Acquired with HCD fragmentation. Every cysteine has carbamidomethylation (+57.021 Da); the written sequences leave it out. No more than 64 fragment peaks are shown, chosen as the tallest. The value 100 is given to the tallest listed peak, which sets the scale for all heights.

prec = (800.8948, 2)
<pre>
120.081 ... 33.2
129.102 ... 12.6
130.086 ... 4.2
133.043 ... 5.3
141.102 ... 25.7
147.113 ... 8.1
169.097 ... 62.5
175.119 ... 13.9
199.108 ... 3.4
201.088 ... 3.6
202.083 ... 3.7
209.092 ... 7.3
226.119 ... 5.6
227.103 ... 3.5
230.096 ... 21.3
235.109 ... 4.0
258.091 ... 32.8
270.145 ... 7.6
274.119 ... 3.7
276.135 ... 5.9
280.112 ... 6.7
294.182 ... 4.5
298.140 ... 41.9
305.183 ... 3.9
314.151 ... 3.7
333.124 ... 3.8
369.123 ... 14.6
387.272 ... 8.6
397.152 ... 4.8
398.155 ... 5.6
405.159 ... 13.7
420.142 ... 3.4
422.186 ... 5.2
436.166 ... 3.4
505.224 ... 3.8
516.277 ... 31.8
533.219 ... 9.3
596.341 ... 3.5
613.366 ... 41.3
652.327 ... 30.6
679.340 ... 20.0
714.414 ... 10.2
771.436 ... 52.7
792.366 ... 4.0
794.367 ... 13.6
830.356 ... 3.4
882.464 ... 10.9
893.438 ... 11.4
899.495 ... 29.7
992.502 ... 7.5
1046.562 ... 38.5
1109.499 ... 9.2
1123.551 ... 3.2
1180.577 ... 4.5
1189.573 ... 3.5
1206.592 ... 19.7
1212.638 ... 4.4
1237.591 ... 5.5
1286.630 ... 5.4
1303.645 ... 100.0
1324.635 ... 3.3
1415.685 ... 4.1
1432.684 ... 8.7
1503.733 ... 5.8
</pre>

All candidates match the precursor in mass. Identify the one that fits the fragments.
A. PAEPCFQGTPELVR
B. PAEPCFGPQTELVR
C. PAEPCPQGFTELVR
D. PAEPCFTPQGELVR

Answer: A
Matched b and y fragment ions: 15 for A, 11 for B, 10 for C and 11 for D.

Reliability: very high
Peak assignments: 1303.645 is y_11, 169.097 is b_2, 771.436 is y_7, 298.140 is b_3, 613.366 is y_5, 1046.562 is y_9, 120.081 is imm F, 258.091 is internal PC, 652.327 is y_11 2+, 899.495 is y_8, 141.102 is a_2, 230.096 is internal PC-CO, 1206.592 is y_10, 175.119 is y_1, 405.159 is internal PCF, 882.464 is y_8-NH3, 714.414 is y_6, 533.219 is internal PCFQ, 1432.684 is y_12, 387.272 is y_3, 270.145 is a_3, 209.092 is internal EP-H2O, 276.135 is internal FQ, 1503.733 is y_13, 1286.630 is y_11-NH3, 133.043 is imm C(cam), 201.088 is internal AE, 1189.573 is y_10-NH3, 227.103 is internal EP, 596.341 is y_5-NH3, 199.108 is internal TP, 436.166 is internal CFQ, 830.356 is b_7